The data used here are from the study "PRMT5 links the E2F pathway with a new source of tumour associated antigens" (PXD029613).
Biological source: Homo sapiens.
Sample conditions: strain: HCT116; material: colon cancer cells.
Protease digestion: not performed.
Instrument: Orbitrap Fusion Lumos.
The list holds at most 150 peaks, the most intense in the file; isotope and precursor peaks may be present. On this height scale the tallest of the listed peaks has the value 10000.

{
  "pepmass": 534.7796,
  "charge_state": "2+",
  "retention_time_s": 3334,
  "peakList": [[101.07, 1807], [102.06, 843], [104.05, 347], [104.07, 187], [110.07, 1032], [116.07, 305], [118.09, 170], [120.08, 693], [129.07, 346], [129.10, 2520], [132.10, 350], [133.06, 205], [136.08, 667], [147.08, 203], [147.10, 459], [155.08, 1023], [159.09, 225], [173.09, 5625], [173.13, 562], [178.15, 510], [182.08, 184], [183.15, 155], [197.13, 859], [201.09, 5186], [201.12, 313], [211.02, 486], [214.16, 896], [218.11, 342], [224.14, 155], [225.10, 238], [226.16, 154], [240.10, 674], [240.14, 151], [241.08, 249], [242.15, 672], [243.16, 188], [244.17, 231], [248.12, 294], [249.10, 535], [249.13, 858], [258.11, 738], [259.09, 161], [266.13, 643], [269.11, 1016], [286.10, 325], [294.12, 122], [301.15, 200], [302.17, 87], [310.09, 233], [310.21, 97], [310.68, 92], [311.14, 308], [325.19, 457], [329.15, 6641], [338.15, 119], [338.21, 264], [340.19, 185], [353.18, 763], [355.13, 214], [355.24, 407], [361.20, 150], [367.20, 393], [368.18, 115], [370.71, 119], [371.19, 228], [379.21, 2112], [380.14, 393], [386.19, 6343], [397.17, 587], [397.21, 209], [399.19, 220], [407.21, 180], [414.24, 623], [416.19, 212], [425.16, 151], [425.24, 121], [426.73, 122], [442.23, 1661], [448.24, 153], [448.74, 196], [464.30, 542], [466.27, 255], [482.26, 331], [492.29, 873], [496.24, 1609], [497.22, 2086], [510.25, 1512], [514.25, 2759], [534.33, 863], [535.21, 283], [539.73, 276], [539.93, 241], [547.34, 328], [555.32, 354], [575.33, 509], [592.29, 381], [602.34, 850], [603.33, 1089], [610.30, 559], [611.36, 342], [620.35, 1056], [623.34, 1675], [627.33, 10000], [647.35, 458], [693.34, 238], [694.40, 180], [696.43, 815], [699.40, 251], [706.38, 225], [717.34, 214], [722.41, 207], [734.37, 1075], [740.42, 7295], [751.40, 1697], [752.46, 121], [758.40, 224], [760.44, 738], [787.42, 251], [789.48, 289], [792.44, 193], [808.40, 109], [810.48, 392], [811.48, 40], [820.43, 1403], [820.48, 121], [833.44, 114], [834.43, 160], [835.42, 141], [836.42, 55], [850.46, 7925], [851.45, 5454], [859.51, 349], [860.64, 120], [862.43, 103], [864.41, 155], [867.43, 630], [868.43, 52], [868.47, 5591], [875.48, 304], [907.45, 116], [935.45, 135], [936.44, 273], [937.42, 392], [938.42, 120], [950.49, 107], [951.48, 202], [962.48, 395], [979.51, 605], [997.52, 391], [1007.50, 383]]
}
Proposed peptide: AEQILQHMV - 0.99
Mods: none
Molecular formula: C46H77N13O14S
Calculated monoisotopic mass: 1067.5434 Da
Matched intensity: 64%
Bond coverage: 8 of 8
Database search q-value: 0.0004
Precursor neutral mass: 1067.545 Da
Fragment matches: 627.33 -> y5, 740.42 -> y6, 329.15 -> b3, 386.19 -> y3, 173.09 -> a2, 868.47 -> y7, 851.45 -> y7-NH3, 201.09 -> b2, 514.25 -> y4, 379.21 -> int. LQH, 497.22 -> y4-NH3, 101.07 -> Q immonium, 442.23 -> b4, 496.24 -> y4-H2O, 510.25 -> int. LQHM, 820.43 -> b7, 110.07 -> H immonium, 269.11 -> int. HM, 214.16 -> int. QI-CO, 492.29 -> int. ILQH, 249.13 -> y2, 102.06 -> E immonium, 353.18 -> int. EQI-H2O, 258.11 -> int. EQ, 240.10 -> int. EQ-H2O, 242.15 -> int. QI, 266.13 -> int. QH, 414.24 -> a4, 979.51 -> y8-H2O, 397.17 -> int. QHM, 610.30 -> y5-NH3, 355.24 -> int. QIL, 997.52 -> y8, 555.32 -> b5, 104.05 -> M immonium, 311.14 -> b3-H2O, 371.19 -> int. EQI, 951.48 -> b8, 301.15 -> a3, 792.44 -> a7, 243.16 -> int. QI 13C, 118.09 -> y1, 370.71 -> y6++, 368.18 -> y3-H2O